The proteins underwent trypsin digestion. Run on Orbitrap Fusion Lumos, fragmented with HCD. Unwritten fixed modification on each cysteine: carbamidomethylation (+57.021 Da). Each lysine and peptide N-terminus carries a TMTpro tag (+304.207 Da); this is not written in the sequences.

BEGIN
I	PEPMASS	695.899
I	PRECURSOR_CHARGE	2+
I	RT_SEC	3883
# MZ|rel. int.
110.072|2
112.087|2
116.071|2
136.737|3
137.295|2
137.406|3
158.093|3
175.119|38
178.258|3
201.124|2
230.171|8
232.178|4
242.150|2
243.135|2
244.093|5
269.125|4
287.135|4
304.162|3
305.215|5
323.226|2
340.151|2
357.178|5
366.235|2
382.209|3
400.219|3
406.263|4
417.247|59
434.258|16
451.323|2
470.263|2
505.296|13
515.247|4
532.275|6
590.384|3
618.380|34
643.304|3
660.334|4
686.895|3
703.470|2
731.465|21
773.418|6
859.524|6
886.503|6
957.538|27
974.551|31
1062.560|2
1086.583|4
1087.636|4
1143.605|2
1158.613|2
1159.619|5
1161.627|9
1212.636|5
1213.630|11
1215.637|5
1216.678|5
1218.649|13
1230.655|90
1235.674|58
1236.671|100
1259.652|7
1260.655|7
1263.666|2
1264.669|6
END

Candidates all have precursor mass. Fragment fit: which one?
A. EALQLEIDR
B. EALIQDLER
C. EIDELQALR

EALIQDLER, labeled B. Matched b and y fragment ions: 10 for A, 16 for B and 4 for C.

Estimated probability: 99%
Fragment assignments: 175.119 = y1, 304.162 = y2, 417.247 = y3, 532.275 = y4, 660.334 = y5, 773.418 = y6, 886.503 = y7, 957.538 = y8, 434.258 = b1, 505.296 = b2, 618.380 = b3, 731.465 = b4, 859.524 = b5, 974.551 = b6, 1087.636 = b7, 1216.678 = b8, 158.093 = y1-NH3, 287.135 = y2-NH3, 400.219 = y3-NH3, 515.247 = y4-NH3, 643.304 = y5-NH3, 470.263 = y8-H2O²⁺, 406.263 = a1, 590.384 = a3, 703.470 = a4, 686.895 = precursor-H2O²⁺, 242.150 = internal-IQ, 243.135 = internal-LE, 244.093 = internal-QD, 357.178 = internal-IQD, 112.087 = imm. R-NH3, 305.215 = tag ion